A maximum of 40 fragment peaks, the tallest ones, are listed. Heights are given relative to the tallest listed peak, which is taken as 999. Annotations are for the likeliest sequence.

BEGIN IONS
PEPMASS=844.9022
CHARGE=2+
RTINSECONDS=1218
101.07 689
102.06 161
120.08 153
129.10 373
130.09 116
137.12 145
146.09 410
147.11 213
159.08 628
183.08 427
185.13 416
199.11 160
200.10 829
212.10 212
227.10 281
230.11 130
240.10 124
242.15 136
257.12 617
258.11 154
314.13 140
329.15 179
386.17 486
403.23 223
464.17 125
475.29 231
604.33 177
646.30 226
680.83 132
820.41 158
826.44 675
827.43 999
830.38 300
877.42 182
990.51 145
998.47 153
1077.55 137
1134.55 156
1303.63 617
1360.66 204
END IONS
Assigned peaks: 200.10 is b2; 101.07 is imm(Q); 183.08 is b2-NH3; 129.10 is y1-H2O; 475.29 is y4; 147.11 is y1; 1360.66 is y12; 329.15 is b3; 604.33 is y5; 102.06 is imm(E); 820.41 is y7; 990.51 is y9; 1077.55 is y10; 680.83 is y12(2+); 130.09 is y1-NH3
Possible identities:
- AQEPE(cam)SGLSEETQVK	unlikely, 30%
- (cam)-AQEPESGLSEETQVK	unlikely, 15%
- AQE(cam)PESGLSEETQVK	unlikely, 15%
- AQEPESGLSE(cam)ETQVK	unlikely, 5%
The fragments leave the site open.

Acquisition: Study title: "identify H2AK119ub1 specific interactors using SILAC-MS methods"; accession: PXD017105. This one is from Homo sapiens. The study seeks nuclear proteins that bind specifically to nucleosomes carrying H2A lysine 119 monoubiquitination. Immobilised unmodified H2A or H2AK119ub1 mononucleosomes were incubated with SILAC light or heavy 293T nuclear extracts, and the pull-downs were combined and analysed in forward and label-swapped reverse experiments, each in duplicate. Experimental condition: strain: HEK293T; material: nuclear extract pull-down; extract: mononucleosome pull-down, in-gel digest; bait: H2AK119ub1 mononucleosome and unmodified H2A mononucleosome mixed. Proteolysis was carried out with trypsin. Recorded with HCD fragmentation (instrument: Q Exactive).